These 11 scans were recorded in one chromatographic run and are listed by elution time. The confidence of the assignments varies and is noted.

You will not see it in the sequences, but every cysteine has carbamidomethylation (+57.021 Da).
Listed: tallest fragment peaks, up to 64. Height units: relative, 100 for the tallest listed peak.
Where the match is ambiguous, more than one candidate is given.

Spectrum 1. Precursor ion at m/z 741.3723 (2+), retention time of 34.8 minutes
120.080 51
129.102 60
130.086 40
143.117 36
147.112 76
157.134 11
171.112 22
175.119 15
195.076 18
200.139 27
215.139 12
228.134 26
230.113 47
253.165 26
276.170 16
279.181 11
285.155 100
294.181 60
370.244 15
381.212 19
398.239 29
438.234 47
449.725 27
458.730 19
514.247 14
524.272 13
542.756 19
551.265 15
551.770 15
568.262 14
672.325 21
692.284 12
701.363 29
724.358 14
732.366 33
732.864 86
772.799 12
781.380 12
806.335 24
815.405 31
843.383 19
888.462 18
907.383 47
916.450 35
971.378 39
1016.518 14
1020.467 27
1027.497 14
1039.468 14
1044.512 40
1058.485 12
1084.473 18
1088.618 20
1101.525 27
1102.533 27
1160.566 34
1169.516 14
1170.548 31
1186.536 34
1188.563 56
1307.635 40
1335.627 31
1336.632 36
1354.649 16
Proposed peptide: (+26)-LRFEENTQGSFK 0.80
What each peak is: 732.864 is p-NH3^2+; 147.112 is y1; 129.102 is y1-H2O; 294.181 is y2; 1188.563 is b10; 120.080 is imm. F; 438.234 is y4; 230.113 is internal TQ; 130.086 is y1-NH3; 1044.512 is b8; 1307.635 is a11; 1336.632 is b11 M+1; 916.450 is b7; 1186.536 is y10; 1160.566 is a10; 732.366 is p-H2O^2+; 815.405 is b6; 1335.627 is b11; 1170.548 is b10-H2O; 701.363 is b5; 1102.533 is b9 M+1; 449.725 is b7-H2O^2+; 1101.525 is b9; 542.756 is b9-NH3^2+; 458.730 is b7^2+; 381.212 is y3; 888.462 is a7; 276.170 is y2-H2O; 551.770 is b9^2+ M+1; 551.265 is b9^2+; 1016.518 is a8; 514.247 is b8-NH3^2+; 1169.516 is y10-NH3; 1027.497 is b8-NH3; 1039.468 is y9; 781.380 is y7; 279.181 is b2-NH3

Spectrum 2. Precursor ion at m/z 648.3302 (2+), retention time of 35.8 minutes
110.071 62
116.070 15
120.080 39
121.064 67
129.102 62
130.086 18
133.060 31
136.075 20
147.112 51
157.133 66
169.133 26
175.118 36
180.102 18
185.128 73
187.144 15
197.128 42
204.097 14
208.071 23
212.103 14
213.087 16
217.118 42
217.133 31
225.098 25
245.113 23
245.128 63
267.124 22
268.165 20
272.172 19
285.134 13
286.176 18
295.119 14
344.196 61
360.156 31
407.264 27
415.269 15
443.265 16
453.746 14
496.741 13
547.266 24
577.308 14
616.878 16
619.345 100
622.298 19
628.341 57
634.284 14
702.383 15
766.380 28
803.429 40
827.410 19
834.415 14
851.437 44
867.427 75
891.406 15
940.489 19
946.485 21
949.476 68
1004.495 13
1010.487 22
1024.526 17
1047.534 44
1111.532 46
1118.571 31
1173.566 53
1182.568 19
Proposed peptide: IATE(me)TM(ox)PDFIK 0.90
What each peak is: 619.345 is y5; 867.427 is y7; 185.128 is b2; 157.133 is a2; 129.102 is y1-H2O; 147.112 is y1; 1111.532 is y9; 1047.534 is y9-CH4SO; 803.429 is y7-CH4SO; 120.080 is imm. F; 360.156 is internal PDF; 1118.571 is y10-CH4SO; 766.380 is y6; 407.264 is y3; 547.266 is y9-H2O^2+; 1010.487 is y8; 946.485 is y8-CH4SO; 268.165 is b3-H2O; 1182.568 is y10; 286.176 is b3; 130.086 is y1-NH3; 702.383 is y6-CH4SO; 496.741 is y8-H2O^2+

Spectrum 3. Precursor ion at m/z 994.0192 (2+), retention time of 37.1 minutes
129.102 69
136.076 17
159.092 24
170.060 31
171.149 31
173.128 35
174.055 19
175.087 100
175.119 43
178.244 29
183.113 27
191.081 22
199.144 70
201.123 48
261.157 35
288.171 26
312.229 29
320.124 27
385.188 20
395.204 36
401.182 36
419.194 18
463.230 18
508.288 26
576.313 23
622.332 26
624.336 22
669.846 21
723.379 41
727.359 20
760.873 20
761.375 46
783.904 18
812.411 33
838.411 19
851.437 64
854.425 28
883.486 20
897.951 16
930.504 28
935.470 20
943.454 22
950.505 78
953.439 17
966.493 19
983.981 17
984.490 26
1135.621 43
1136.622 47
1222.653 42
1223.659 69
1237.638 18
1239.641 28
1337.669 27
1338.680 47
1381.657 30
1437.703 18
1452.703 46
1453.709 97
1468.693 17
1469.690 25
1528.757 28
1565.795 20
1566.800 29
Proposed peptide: VVLFGTNATSNHAVIW(ox)NK 0.40
What each peak is: 1453.709 is y13-H2O; 199.144 is b2; 129.102 is y1-H2O; 261.157 is y2; 171.149 is a2; 312.229 is b3; 1528.757 is y14; 159.092 is imm. W; 576.313 is y4; 727.359 is y13-H2O^2+; 935.470 is y17-H2O^2+; 883.486 is y7; 838.411 is y15^2+; 463.230 is y3

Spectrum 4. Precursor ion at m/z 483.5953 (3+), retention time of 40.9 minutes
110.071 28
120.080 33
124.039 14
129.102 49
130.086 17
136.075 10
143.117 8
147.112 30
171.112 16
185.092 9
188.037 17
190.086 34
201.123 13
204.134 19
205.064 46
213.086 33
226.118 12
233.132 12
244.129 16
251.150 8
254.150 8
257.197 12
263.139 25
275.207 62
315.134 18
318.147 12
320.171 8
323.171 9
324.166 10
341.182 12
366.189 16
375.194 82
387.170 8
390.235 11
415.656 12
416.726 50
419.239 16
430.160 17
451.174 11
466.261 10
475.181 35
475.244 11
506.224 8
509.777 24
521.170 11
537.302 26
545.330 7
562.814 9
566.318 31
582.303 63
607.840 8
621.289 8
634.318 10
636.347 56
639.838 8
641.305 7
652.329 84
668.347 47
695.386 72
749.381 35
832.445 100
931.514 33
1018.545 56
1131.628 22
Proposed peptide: IGM(ox)ISVHLYRPF 0.99
What each peak is: 832.445 is y6; 695.386 is y5; 582.303 is y4; 636.347 is y11-CH4SO^2+; 1018.545 is y8; 416.726 is y6^2+; 668.347 is y11^2+; 205.064 is internal GM(ox); 120.080 is imm. F; 931.514 is y7; 566.318 is y9^2+; 110.071 is imm. H; 263.139 is y2; 509.777 is y8^2+; 1131.628 is y9; 171.112 is b2; 419.239 is y3; 201.123 is internal IS; 318.147 is b3; 466.261 is y7^2+; 136.075 is imm. Y; 324.166 is internal SVH; 254.150 is b3-CH4SO; 143.117 is a2; 639.838 is y10^2+; 251.150 is internal HL; 320.171 is internal YR; 607.840 is y10-CH4SO^2+

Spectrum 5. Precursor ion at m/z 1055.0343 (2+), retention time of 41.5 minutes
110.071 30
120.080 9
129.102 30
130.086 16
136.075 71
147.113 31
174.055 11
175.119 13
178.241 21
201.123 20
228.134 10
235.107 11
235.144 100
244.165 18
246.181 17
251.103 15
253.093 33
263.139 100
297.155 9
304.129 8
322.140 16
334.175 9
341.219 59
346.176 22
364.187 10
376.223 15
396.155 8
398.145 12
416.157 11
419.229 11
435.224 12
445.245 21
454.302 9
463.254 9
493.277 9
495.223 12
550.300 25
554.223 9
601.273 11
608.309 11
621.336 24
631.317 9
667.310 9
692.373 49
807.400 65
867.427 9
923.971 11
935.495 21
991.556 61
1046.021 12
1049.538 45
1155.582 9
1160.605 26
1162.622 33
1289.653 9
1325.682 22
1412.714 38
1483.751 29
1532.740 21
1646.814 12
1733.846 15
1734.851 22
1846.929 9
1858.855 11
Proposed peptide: YVLSYASYINKDAAGGW(kyn)VK 0.90
What each peak is: 263.139 is b2; 235.144 is a2; 136.075 is imm. Y; 807.400 is y8; 692.373 is y7; 1049.538 is y10; 1412.714 is y13; 1162.622 is y11; 147.113 is y1; 129.102 is y1-H2O; 1483.751 is y14; 550.300 is y5; 621.336 is y6; 346.176 is internal LSY-H2O; 1325.682 is y12; 1734.851 is y16 M+1; 445.245 is b4-H2O; 935.495 is y9; 201.123 is internal LS; 246.181 is y2; 130.086 is y1-NH3; 322.140 is internal SYA; 376.223 is b3; 1733.846 is y16; 251.103 is internal SY; 1646.814 is y15; 435.224 is internal LSYA; 235.107 is internal YA; 608.309 is b5-H2O; 419.229 is y3-NH3; 923.971 is y17^2+; 228.134 is internal IN; 364.187 is internal LSY; 463.254 is b4; 1846.929 is y17; 493.277 is y4; 867.427 is y16^2+; 304.129 is internal SYA-H2O

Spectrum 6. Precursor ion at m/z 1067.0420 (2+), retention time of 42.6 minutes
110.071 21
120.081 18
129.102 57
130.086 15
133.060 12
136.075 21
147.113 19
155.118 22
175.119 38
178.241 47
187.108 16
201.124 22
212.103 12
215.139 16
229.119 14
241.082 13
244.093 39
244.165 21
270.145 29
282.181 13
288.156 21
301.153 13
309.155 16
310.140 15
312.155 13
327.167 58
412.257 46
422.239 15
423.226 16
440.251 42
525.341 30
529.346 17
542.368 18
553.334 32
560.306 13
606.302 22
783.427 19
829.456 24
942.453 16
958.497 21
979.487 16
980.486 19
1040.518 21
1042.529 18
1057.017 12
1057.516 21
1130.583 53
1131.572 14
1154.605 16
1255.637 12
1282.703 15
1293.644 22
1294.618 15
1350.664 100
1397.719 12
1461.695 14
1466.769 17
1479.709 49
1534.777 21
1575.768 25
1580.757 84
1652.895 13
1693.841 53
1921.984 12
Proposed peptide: (+26)-KGDILTEGYATENGELALGR 0.80
What each peak is: 1350.664 is y13; 1580.757 is y15; 327.167 is b3; 1693.841 is y16; 1130.583 is y11; 1479.709 is y14; 412.257 is a4; 440.251 is b4; 244.093 is internal EN; 175.119 is y1; 553.334 is b5; 525.341 is a5; 829.456 is y8; 155.118 is b1; 1293.644 is y12; 201.124 is internal DI-CO; 136.075 is imm. Y; 958.497 is y9; 1057.516 is b10-NH3; 783.427 is b7; 529.346 is y5; 423.226 is b4-NH3; 215.139 is internal LT; 309.155 is b3-H2O; 310.140 is b3-NH3; 422.239 is b4-H2O; 229.119 is internal DI; 1461.695 is y14-H2O

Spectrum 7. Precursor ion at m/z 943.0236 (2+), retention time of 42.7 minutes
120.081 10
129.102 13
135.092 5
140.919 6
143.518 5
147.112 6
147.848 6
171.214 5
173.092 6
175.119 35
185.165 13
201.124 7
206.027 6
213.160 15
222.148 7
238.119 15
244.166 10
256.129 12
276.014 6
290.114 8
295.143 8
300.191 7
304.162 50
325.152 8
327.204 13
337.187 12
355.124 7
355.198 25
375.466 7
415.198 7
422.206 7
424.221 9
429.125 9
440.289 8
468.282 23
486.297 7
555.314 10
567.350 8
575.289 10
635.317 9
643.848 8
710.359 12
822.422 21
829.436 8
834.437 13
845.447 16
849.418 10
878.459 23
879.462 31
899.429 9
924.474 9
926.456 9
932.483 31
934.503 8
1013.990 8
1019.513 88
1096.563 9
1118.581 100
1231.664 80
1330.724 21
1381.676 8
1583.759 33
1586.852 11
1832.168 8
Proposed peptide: IVSPGTVIVSSGAE(me)VSNVR 0.80
What each peak is: 1118.581 is y11; 1019.513 is y10; 1231.664 is y12; 175.119 is y1; 932.483 is y9; 355.198 is internal PGTV; 468.282 is internal PGTVI; 1330.724 is y13; 845.447 is y8; 213.160 is b2; 238.119 is internal PGT-H2O; 185.165 is a2; 256.129 is internal PGT; 555.314 is b6; 934.503 is p-NH3^2+; 567.350 is internal PGTVIV; 300.191 is b3; 201.124 is internal TV

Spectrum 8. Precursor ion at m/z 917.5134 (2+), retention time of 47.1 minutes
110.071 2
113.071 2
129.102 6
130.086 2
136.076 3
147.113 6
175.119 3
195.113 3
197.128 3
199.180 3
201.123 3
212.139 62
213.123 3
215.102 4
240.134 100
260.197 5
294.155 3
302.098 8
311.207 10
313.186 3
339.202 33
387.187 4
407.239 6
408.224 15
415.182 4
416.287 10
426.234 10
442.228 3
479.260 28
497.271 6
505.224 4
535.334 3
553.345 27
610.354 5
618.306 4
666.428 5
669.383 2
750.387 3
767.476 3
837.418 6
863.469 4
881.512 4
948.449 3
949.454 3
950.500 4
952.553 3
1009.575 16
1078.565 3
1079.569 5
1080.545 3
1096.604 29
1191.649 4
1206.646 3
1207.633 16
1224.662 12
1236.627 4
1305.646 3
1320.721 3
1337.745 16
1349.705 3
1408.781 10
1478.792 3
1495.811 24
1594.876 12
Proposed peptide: (+26)-NVVSALQSGANTIHGVLK 0.90
What each peak is: 240.134 is b2; 212.139 is a2; 339.202 is b3; 1096.604 is y11; 479.260 is b5-H2O; 553.345 is y5; 1495.811 is y15; 1337.745 is y13; 1009.575 is y10; 1207.633 is y12-NH3; 408.224 is b4-H2O; 1224.662 is y12; 1594.876 is y16; 311.207 is a3; 426.234 is b4; 416.287 is y4; 1408.781 is y14; 497.271 is b5; 407.239 is internal IHGV; 147.113 is y1; 129.102 is y1-H2O; 610.354 is b6; 1079.569 is y11-NH3; 260.197 is y2; 666.428 is y6; 881.512 is y8; 1206.646 is y12-H2O; 1478.792 is y15-NH3; 294.155 is internal HGV; 952.553 is y9; 1320.721 is y13-NH3; 313.186 is internal ALQ; 767.476 is y7; 110.071 is imm. H; 130.086 is y1-NH3; 669.383 is y13^2+; 113.071 is a1

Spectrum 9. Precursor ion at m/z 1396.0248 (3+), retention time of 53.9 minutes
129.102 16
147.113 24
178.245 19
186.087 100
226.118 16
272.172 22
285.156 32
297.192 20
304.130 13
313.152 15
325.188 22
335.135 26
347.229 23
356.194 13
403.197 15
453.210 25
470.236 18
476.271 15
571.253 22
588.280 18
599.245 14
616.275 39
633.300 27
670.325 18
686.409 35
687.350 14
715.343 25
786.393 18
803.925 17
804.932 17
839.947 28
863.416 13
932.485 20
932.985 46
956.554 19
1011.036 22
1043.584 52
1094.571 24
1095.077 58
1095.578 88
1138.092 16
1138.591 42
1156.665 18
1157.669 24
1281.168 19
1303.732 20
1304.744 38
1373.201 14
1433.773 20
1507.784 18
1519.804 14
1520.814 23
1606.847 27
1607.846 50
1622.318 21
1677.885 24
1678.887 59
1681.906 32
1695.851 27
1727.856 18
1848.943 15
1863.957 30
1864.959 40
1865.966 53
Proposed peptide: ANIGNYVFNDLM(ox)AGQANVSPAGVWASSEFLSNRPIESIK isolated at M+3 0.55; ANIGNYVFNDLM(ox)AGQAN(deam)VSPAGVWASSEFLSNRPIESIK isolated at M+2 0.25; ANIGNYVFNDLM(ox)AGQ(deam)ANVSPAGVWASSEFLSNRPIESIK isolated at M+2 0.05
What each peak is, assuming the first: 186.087 is b2; 1095.578 is y20^2+ M+2; 1678.887 is y15 M+1; 1095.077 is y20^2+ M+1; 1865.966 is y16 M+2; 1043.584 is y9; 1607.846 is y14 M+1; 932.985 is y16^2+ M+1; 1138.591 is y21^2+ M+1; 1864.959 is y16 M+1; 616.275 is b6-NH3; 1304.744 is y11 M+1; 686.409 is y6; 285.156 is internal NIG; 1863.957 is y16; 1606.847 is y14; 633.300 is b6; 335.135 is internal GNY; 453.210 is b5-NH3; 715.343 is b7-NH3; 1094.571 is y20^2+; 147.113 is y1; 1677.885 is y15; 1157.669 is y10 M+1; 347.229 is y3; 1520.814 is y13 M+1; 325.188 is internal PAGV; 932.485 is y16^2+; 1303.732 is y11; 956.554 is y8; 1156.665 is y10; 470.236 is b5; 803.925 is y14^2+; 1138.092 is y21^2+; 129.102 is y1-H2O; 226.118 is internal PAG; 476.271 is y4; 313.152 is internal SPAG; 1519.804 is y13; 356.194 is b4

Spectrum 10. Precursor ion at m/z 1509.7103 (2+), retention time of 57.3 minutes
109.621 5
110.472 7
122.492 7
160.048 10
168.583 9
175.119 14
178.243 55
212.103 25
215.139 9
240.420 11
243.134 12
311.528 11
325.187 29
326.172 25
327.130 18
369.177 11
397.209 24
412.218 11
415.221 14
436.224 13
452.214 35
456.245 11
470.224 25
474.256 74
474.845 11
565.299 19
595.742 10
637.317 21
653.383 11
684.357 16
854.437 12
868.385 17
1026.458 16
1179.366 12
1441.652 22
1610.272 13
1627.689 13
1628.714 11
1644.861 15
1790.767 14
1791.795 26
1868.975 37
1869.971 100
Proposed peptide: ELTAIDPNIFIYGEGWTAGTCAYPTEK isolated at M+1 0.50; ELTAIDPN(deam)IFIYGEGWTAGTCAYPTEK 0.40
What each peak is, assuming the first: 474.256 is y4; 325.187 is internal PNI; 326.172 is b3-H2O; 397.209 is b4-H2O; 1441.652 is y13; 637.317 is y5; 327.130 is internal DPN; 868.385 is y7; 1026.458 is y9; 1790.767 is y16; 415.221 is b4; 1627.689 is y15; 243.134 is b2; 854.437 is b8; 456.245 is y4-H2O; 215.139 is a2

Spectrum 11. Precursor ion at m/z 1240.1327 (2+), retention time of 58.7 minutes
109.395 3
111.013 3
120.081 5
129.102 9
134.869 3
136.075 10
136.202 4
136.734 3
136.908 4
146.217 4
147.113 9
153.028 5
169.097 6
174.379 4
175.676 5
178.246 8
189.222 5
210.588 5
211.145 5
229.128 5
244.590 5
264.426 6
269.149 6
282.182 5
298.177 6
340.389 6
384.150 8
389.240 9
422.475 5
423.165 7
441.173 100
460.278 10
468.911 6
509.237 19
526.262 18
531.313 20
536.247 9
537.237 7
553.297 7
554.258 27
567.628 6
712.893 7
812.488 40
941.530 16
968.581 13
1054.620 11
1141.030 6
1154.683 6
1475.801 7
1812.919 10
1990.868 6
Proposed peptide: (+26)-AGDNGLLGSEEQEVIEPAIAALEK 0.35
What each peak is: 441.173 is b5; 812.488 is y8; 554.258 is b6; 531.313 is y5; 526.262 is a6; 941.530 is y9; 1054.620 is y10; 460.278 is y4; 1812.919 is y17; 147.113 is y1; 389.240 is y3; 129.102 is y1-H2O; 536.247 is b6-H2O; 384.150 is b4; 423.165 is b5-H2O; 537.237 is b6-NH3; 169.097 is internal PA; 282.182 is internal PAI

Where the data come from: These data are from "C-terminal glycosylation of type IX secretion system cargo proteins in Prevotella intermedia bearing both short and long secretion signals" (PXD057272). This sample is of Prevotella intermedia ATCC 25611 = DSM 20706 origin. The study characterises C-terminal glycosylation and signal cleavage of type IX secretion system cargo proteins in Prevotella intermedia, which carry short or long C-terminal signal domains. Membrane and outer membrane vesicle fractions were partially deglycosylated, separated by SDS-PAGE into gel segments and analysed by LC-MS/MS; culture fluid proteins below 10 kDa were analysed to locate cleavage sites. The sample: strain: ATCC 25611; medium: brain-heart infusion and tryptic soy broth with hemin, vitamin K and cysteine; time: 24 h growth. The sample was digested using trypsin. The spectra were recorded on Orbitrap Fusion Lumos.